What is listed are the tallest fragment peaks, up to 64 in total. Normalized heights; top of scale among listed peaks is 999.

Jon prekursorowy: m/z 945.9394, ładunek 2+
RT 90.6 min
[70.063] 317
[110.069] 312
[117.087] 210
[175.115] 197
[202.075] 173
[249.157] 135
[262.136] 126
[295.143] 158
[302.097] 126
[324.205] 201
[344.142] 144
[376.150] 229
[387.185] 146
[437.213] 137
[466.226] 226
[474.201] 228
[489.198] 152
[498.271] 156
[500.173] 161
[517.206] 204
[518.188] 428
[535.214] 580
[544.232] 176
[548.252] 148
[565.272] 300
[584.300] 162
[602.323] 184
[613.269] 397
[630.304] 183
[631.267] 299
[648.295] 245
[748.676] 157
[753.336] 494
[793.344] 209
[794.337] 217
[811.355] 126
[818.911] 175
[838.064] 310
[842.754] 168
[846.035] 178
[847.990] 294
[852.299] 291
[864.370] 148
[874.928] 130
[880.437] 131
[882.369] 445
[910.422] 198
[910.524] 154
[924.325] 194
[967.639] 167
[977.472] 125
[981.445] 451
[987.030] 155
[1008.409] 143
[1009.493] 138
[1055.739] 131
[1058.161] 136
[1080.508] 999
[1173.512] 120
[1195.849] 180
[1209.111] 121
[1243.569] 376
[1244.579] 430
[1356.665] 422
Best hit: SADNFLYVVEGMQFDR
Probability: 0.99
Modifications: none
Formula: C84H123N21O27S
Calculated mass: 1889.8618 Da
Mass error: +1.3 ppm
Bonds covered: 9 of 15
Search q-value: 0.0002
Residues the ladder does not order: S1-F5, G11-M12, F14-D15
Fragment matches: 175.115 y1, 437.213 y3, 517.206 b5-H2O, 518.188 b5-NH3, 535.214 b5, 548.252 y4-NH3, 565.272 y4, 631.267 b6-NH3, 648.295 b6, 753.336 y6, 793.344 b7-H2O, 794.337 b7-NH3, 811.355 b7, 864.370 y7-H2O, 882.369 y7, 910.422 b8, 981.445 y8, 1009.493 b9, 1080.508 y9, 1243.569 y10, 1244.579 y10 iso1, 1356.665 y11

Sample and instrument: The sample is from Morus alba. Experimental condition: material: suspension culture cells; extract: total protein, phenol extraction, tryptic digest; time: 48 h. Protease: trypsin. The peptide ions were fragmented by CID; the mass spectrometer was 6550 iFunnel Q-TOF LC/MS.